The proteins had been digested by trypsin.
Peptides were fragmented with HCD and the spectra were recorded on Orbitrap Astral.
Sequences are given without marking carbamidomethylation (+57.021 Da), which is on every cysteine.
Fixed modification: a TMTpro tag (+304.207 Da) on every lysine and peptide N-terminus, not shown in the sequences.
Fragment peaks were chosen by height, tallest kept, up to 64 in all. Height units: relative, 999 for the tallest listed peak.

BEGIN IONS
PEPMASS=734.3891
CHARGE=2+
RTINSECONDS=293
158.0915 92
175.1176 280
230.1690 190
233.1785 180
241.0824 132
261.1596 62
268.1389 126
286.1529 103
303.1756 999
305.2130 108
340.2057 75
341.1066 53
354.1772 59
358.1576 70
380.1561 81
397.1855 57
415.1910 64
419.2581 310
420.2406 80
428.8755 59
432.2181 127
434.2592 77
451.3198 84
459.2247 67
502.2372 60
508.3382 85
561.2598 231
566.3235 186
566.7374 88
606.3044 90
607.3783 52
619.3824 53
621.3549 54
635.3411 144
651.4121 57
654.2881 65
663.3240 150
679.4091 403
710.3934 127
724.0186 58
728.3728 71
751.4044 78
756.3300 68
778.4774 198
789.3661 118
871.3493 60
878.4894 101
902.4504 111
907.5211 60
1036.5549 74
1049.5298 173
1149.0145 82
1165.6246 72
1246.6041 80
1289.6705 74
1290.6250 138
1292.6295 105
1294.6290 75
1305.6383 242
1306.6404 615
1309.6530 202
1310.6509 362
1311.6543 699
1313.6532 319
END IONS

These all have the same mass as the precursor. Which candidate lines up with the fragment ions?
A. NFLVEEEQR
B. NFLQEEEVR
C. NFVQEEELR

Candidate A, NFLVEEEQR. Matched fragment ions of the b and y series: 14 for A, 7 for B and 5 for C.

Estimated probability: 0.99
Peak identities:
y2	303.1756
b3	679.4091
b1	419.2581
y1	175.1176
y4	561.2598
b4	778.4774
b2	566.3235
y8	1049.5298
y3	432.2181
y6	789.3661
y7	902.4504
whole tag	305.2130
y2-NH3	286.1529
y1-NH3	158.0915
b6	1036.5549
b7	1165.6246
int VEE	358.1576
y3-NH3	415.1910
b5	907.5211
a3	651.4121